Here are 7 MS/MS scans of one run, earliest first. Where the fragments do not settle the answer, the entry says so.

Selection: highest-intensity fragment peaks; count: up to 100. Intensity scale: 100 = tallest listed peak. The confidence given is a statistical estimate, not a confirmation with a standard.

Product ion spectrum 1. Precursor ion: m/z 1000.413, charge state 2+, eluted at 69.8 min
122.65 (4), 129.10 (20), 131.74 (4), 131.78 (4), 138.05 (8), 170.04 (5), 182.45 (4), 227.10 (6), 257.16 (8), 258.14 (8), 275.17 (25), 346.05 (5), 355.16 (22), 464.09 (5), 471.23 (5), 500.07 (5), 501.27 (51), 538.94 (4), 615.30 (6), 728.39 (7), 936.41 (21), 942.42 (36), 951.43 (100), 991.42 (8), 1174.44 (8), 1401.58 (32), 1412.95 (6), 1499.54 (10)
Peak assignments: y1-H2O at 129.10 | internal PE at 227.10 | y2-H2O at 257.16 | y2-NH3 at 258.14 | y2 at 275.17 | internal PEQ at 355.16 | b5-H3PO4 at 471.23 | y4 at 501.27 | y5 at 615.30 | y6 at 728.39 | precursor-H3PO4^2+ at 951.43 | precursor-H2O^2+ at 991.42 | b11-H3PO4 at 1174.44 | b13-H3PO4 at 1401.58 | b13 at 1499.54
Matches:
#1 GRTSS(+79.97)TNEDEDLNPEQK 40%
#2 GRTS(+79.97)STNEDEDLNPEQK 25%
#3 GRT(+79.97)SSTNEDEDLNPEQK 15%
#4 GRTSST(+79.97)NEDEDLNPEQK 10%
Same sequence; the site is what is uncertain.

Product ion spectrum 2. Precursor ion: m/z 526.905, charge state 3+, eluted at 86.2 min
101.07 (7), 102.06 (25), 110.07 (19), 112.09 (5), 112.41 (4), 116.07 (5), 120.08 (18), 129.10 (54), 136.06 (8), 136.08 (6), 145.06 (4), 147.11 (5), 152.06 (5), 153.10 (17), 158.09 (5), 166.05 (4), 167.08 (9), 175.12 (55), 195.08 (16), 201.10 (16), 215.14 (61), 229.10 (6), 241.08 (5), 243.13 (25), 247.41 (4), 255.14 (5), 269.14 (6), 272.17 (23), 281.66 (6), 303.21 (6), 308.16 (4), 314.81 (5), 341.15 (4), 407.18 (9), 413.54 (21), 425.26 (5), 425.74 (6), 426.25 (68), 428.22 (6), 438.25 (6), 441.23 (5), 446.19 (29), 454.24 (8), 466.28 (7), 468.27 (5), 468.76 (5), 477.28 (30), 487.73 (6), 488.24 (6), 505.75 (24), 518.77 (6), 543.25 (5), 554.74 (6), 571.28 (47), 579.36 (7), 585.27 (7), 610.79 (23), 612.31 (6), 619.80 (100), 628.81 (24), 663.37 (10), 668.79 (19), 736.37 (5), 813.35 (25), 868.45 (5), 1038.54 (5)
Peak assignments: imm E at 102.06 | imm R-NH3 at 112.09 | y1-NH3 at 158.09 | y1 at 175.12 | internal PM-CO at 201.10 | a2 at 215.14 | internal PM at 229.10 | b2 at 243.13 | y2-NH3 at 255.14 | y2 at 272.17 | y4 at 426.25 | y8-H3PO4^2+ at 441.23 | y11^3+ at 446.19 | y9-H3PO4^2+ at 505.75 | y9^2+ at 554.74 | y10-H3PO4^2+ at 571.28 | y11-H3PO4^2+ at 619.80 | y11^2+ at 668.79
Matches:
#1 LEPMETERS(+79.97)PGPR 90%
#2 LEPMET(+79.97)ERSPGPR 5%
Same sequence; the site is what is uncertain.

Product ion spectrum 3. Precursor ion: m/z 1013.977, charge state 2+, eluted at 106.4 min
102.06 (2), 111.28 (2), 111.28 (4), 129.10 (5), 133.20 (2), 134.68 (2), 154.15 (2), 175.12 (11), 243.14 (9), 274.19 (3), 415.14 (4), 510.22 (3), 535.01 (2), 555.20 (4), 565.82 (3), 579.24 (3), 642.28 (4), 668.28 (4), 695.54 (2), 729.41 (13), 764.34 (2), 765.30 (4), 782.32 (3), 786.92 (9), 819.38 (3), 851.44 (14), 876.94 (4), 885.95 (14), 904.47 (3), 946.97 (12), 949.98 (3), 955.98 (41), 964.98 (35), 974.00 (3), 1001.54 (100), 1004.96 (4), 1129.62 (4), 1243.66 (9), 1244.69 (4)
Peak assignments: imm E at 102.06 | y1 at 175.12 | internal NK at 243.14 | y2 at 274.19 | y15^2+ at 729.41 | y16^2+ at 786.92 | y17^2+ at 851.44 | y18-H3PO4^2+ at 885.95 | y10 at 904.47 | precursor-H3PO4^2+ at 964.98 | y11 at 1001.54 | precursor-H2O^2+ at 1004.96 | y12 at 1129.62 | y13 at 1243.66
Matches:
#1 ASS(+79.97)EDTLNKPGSTAASGVVR 90%
#2 AS(+79.97)SEDTLNKPGSTAASGVVR 5%
Same sequence; the site is what is uncertain.

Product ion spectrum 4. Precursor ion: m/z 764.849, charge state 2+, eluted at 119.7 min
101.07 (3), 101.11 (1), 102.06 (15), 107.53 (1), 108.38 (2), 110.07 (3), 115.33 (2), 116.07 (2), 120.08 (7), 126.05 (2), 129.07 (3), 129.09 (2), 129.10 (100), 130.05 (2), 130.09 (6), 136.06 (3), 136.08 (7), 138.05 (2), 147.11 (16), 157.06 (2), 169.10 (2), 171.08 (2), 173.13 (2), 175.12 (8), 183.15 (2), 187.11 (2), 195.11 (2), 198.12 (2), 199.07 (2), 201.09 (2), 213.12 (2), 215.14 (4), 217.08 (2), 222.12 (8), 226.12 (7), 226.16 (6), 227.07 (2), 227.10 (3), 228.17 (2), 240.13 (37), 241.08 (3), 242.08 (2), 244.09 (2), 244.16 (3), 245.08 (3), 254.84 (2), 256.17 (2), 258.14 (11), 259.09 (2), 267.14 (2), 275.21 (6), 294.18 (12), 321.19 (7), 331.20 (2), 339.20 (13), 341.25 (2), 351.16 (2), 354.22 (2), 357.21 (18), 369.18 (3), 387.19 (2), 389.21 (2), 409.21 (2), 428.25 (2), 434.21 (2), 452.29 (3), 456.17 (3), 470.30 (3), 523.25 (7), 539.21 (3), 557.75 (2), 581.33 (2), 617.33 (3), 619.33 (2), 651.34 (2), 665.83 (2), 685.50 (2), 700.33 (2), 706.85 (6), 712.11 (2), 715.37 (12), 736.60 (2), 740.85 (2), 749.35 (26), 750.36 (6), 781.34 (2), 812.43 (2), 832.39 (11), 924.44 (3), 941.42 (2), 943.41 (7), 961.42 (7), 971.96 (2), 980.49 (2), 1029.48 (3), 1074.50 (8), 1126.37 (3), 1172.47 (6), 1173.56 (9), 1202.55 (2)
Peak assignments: imm K at 101.11 | a1 at 102.06 | imm F at 120.08 | y1-H2O at 129.10 | y1-NH3 at 130.09 | y1 at 147.11 | internal PE at 227.10 | internal KV at 228.17 | b2-H2O at 240.13 | internal EN at 244.09 | b2 at 258.14 | y2 at 294.18 | b3-H2O at 339.20 | internal KVI at 341.25 | b3 at 357.21 | y3 at 409.21 | b4-H2O at 452.29 | internal PEND at 456.17 | b4 at 470.30 | y4 at 523.25 | b5-H2O at 581.33 | y11-H3PO4^2+ at 651.34 | y11^2+ at 700.33 | y6 at 749.35 | y7-H3PO4 at 832.39 | y8-H3PO4 at 961.42 | y9-H3PO4 at 1074.50
Matches:
#1 EKVIET(+79.97)PENDFK 99%

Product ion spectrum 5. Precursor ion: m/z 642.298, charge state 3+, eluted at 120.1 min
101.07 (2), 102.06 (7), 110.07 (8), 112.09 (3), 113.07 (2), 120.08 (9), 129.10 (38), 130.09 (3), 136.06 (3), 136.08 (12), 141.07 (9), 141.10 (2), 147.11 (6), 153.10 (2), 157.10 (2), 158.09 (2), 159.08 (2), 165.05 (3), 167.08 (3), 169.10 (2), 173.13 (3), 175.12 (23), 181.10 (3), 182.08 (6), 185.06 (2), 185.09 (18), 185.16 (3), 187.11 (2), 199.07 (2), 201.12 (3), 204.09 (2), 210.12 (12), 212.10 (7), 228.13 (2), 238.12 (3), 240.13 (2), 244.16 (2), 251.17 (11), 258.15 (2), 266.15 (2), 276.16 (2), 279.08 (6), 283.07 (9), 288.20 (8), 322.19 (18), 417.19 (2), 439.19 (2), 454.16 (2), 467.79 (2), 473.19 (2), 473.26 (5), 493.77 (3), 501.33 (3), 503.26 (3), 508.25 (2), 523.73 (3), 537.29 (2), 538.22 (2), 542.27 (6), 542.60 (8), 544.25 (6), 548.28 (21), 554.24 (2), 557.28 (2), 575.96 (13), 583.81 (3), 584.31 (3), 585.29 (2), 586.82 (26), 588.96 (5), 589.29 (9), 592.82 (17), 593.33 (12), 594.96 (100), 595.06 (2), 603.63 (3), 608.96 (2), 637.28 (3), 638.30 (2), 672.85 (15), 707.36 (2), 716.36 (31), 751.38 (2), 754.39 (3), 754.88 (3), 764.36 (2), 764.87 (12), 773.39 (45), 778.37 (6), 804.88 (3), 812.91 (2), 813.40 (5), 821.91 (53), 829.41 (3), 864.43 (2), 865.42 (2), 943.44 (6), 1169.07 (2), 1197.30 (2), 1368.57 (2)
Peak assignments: imm Q at 101.07 | imm E at 102.06 | imm R-NH3 at 112.09 | y1-NH3 at 158.09 | y1 at 175.12 | b2-H3PO4 at 185.09 | y4^2+ at 251.17 | b2 at 283.07 | y8^2+ at 473.26 | y4 at 501.33 | y9^2+ at 537.29 | y15^3+ at 548.28 | y10^2+ at 586.82 | y12^2+ at 672.85 | y13-H2O^2+ at 707.36 | y13^2+ at 716.36 | y14-NH3^2+ at 764.87 | y14^2+ at 773.39 | y15-H2O^2+ at 812.91 | y15-NH3^2+ at 813.40 | y15^2+ at 821.91 | y7-NH3 at 829.41
Matches:
#1 TT(+79.97)PNSGDVQVTEDAVRR 90%
#2 T(+79.97)TPNSGDVQVTEDAVRR 10%
Same sequence; the site is what is uncertain.

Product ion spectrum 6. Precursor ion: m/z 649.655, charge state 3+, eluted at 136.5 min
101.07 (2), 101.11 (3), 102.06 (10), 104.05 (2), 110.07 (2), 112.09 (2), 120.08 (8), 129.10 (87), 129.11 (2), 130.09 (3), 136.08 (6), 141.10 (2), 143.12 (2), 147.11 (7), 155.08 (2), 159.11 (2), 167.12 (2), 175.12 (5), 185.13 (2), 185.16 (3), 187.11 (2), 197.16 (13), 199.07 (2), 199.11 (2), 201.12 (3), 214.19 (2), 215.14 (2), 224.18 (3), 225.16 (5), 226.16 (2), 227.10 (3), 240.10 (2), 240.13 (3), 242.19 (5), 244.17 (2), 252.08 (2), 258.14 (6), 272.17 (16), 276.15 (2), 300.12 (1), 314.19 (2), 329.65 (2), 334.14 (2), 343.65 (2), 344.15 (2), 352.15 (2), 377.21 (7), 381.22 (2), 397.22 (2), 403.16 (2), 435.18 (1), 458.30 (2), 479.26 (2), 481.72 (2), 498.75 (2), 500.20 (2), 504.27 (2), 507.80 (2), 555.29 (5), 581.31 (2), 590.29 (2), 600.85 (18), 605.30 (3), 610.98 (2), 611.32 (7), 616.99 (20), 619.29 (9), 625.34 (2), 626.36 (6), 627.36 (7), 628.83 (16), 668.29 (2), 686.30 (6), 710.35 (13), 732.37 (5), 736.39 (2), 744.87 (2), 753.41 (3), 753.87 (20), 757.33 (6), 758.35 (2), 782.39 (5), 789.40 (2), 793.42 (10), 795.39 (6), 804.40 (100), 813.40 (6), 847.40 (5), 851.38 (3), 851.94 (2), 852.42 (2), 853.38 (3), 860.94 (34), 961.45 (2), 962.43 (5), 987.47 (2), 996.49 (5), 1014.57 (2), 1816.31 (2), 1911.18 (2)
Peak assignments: imm Q at 101.07 | a1 at 101.11 | imm E at 102.06 | imm R-NH3 at 112.09 | imm F at 120.08 | imm Y at 136.08 | y1 at 175.12 | a2 at 214.19 | internal IT at 215.14 | b2-H2O at 224.18 | b2-NH3 at 225.16 | b2 at 242.19 | y2 at 272.17 | y5^2+ at 314.19 | internal TSY-H2O at 334.14 | internal TSY at 352.15 | y7-H3PO4^2+ at 377.21 | y9-H3PO4^2+ at 498.75 | y10-H3PO4^2+ at 555.29 | precursor-H3PO4^3+ at 616.99 | y5 at 627.36 | y11-H3PO4^2+ at 628.83 | y12-H3PO4^2+ at 710.35 | y7-H3PO4 at 753.41 | y13-H3PO4^2+ at 753.87 | b14-H3PO4^2+ at 789.40 | y14-H3PO4^2+ at 804.40 | y7 at 851.38 | y14^2+ at 853.38 | y15-H3PO4^2+ at 860.94 | y9-H3PO4 at 996.49
Matches:
#1 KITSYFLNEGS(+79.97)QARPR 99%

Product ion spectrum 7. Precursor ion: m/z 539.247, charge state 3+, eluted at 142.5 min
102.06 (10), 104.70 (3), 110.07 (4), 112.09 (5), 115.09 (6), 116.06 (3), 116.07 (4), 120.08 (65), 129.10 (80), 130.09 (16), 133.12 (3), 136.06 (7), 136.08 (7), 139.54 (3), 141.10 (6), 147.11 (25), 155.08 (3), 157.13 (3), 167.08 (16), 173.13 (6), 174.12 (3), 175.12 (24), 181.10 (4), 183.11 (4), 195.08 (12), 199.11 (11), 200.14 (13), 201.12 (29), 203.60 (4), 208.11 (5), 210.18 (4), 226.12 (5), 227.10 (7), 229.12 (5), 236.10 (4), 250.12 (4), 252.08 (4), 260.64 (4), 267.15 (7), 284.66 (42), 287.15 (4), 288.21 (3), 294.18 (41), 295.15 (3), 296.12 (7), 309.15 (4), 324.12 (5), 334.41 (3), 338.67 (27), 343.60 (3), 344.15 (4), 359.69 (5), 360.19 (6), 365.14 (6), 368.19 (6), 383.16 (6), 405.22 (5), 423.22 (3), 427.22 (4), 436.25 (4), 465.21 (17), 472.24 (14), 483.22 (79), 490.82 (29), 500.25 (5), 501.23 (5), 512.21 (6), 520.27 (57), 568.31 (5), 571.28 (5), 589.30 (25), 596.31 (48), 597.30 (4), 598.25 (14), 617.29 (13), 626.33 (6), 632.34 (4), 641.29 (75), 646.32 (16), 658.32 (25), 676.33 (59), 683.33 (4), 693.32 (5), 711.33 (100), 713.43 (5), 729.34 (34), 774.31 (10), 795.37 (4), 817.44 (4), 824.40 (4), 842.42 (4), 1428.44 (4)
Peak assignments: a1 at 102.06 | imm F at 120.08 | y1-H2O at 129.10 | y1-NH3 at 130.09 | y1 at 147.11 | internal IS-CO at 173.13 | internal IS-H2O at 183.11 | internal PE-CO at 199.11 | internal AK at 200.14 | internal IS at 201.12 | y3-NH3^2+ at 203.60 | internal PE at 227.10 | internal DI at 229.12 | y4^2+ at 260.64 | y2 at 294.18 | y5-H3PO4^2+ at 295.15 | y6-H3PO4^2+ at 338.67 | y5^2+ at 344.15 | b4-H2O at 368.19 | y3-H2O at 405.22 | y3 at 423.22 | internal KDID at 472.24 | b5-H2O at 483.22 | b5 at 501.23 | y4 at 520.27 | y5-H3PO4 at 589.30 | b6-H2O at 596.31 | y6-H3PO4 at 676.33 | b7-H2O at 711.33 | b7 at 729.34 | y6 at 774.31 | b8 at 842.42
Matches:
#1 EGAKDIDISS(+79.97)PEFK 98%

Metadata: The sample analysed here came from Homo sapiens. Experimental condition: health: multiple myeloma; strain: AMO-1; extract: phosphopeptide enrichment (Fe3+-IMAC). Protease: trypsin. Acquisition: HCD on Q Exactive Plus.